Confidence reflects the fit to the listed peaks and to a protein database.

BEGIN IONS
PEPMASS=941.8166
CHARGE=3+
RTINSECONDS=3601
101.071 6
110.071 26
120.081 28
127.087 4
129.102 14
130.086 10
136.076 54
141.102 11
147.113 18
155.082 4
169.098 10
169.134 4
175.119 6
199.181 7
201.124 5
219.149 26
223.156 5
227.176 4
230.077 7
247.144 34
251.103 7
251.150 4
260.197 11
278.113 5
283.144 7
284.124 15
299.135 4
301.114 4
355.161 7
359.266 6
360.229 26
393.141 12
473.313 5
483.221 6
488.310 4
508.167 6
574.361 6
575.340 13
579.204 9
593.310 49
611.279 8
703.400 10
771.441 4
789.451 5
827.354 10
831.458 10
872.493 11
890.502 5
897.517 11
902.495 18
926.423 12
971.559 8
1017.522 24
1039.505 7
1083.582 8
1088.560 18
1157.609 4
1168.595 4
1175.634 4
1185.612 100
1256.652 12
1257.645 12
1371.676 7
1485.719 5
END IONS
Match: FVLLTSGATVADYNDAPADAQQSEVLK - 0.90
Modifications: none
Chemical formula: C124H195N31O44
Calculated monoisotopic mass: 2822.3974 Da
Mass error: +10.8 ppm
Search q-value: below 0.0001
Order not fixed by the main ion series: F1-V2, S6-A8, V10-D12
Interpreted peaks:
mz,ion
147.11,y_1
260.20,y_2
359.27,y_3
488.31,y_4
575.34,y_5
703.40,y_6
831.46,y_7
902.50,y_8
1017.52,y_9
1088.56,y_10
1185.61,y_11
593.31,y_11++
1256.65,y_12
1371.68,y_13
1485.72,y_14
247.14,b_2
360.23,b_3
473.31,b_4
574.36,b_5
789.45,b_8
890.50,b_9
1175.63,b_12
129.10,y_1-H2O
130.09,y_1-NH3
1168.60,y_11-NH3
771.44,b_8-H2O
872.49,b_9-H2O
971.56,b_10-H2O
219.15,a_2
141.10,int AP-CO
169.10,int AP
199.18,int LL-CO
201.12,int TV
227.18,int LL
230.08,int ND
278.11,int YN
284.12,int DAP
301.11,int NDA
355.16,int DAPA
393.14,int DYN
483.22,int PADAQ
508.17,int DYND
611.28,int PADAQQ
101.07,Imm-Q
120.08,Imm-F
136.08,Imm-Y
1257.65,y_12 isotope

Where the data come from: The proteins were cleaved with trypsin. Fragmentation was done with HCD.